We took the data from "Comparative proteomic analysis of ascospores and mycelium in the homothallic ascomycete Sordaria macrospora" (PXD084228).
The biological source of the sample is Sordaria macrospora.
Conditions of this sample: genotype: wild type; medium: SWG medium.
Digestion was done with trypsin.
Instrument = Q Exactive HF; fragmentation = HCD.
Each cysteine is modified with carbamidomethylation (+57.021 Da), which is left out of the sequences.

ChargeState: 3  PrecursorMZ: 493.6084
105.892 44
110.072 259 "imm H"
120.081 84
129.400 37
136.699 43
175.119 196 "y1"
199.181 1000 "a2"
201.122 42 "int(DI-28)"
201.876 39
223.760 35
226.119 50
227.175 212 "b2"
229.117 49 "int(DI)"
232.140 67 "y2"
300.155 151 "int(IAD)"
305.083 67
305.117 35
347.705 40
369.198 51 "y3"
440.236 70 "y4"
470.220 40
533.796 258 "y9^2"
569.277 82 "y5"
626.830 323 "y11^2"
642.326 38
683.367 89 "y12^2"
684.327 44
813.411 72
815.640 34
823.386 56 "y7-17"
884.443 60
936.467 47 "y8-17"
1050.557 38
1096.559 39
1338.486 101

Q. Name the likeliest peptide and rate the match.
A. LIADILRDEAHGR
How sure: 0.99

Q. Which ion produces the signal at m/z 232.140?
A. At m/z 232.140: y2, corresponding to the last 2 residues (GR), charge 1+.

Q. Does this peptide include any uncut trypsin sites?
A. After R7; 1 in total.

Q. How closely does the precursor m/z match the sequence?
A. By calculation the m/z is 493.6073, which means an error of +2.2 ppm.

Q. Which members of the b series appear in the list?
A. b2.